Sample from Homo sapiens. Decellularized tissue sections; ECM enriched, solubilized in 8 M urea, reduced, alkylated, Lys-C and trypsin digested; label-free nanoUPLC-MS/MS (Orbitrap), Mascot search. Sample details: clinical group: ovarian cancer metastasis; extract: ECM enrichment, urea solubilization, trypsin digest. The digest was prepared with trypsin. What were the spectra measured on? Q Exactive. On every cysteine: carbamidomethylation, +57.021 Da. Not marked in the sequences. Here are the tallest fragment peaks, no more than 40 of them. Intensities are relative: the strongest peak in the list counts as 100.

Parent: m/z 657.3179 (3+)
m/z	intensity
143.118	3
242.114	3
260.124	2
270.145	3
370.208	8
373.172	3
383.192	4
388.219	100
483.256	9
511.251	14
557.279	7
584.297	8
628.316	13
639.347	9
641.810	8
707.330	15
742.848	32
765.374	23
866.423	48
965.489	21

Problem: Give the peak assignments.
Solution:
mz,ion
143.118,a2
242.114,internal-ATS-H2O
260.124,internal-ATS
373.172,b4
383.192,y7 2+
557.279,y5
584.297,y11 2+
628.316,y6
641.810,y12 2+
742.848,y14 2+
765.374,y7
866.423,y8
965.489,y9

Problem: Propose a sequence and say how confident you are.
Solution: GLSDIAMDTTVTHATSHGR
Probability correct: 99%